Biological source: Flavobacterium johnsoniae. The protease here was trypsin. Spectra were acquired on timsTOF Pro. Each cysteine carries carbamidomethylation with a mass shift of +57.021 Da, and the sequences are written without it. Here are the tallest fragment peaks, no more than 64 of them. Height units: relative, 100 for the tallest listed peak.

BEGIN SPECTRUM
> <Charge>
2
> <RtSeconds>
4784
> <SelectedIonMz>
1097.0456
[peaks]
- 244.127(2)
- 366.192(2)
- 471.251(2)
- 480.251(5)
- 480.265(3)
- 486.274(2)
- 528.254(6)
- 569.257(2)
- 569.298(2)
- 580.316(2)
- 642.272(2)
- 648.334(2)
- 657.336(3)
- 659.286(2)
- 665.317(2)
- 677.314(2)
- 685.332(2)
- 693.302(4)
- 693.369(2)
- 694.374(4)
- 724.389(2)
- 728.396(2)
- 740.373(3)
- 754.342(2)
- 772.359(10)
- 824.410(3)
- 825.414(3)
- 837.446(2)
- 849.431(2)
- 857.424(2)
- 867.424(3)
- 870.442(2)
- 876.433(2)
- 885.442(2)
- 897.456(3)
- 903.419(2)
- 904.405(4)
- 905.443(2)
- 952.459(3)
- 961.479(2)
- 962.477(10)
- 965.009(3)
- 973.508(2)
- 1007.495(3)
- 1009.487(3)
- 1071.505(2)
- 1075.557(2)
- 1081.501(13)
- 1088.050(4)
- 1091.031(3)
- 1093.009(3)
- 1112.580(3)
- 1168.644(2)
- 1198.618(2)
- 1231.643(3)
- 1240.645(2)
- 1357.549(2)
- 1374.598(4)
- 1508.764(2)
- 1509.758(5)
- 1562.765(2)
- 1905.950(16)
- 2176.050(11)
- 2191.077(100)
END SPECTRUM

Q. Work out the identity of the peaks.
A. a3 244.13 | y4 480.25 | a7 657.34 | b7 685.33 | y6 693.37 | b8-18 754.34 | b8 772.36 | y7 824.41 | b9-18 867.42 | y15(2+) 876.43 | b9 885.44 | y8 952.46 | y17(2+) 961.48 | y9 1081.50 | parent-18(2+) 1088.05 | b11 1112.58 | y13 1508.76

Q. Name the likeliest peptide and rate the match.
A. GDVIGGWSLNLEQMNVGFTR (confident)

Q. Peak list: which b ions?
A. b7, b8, b9 and b11.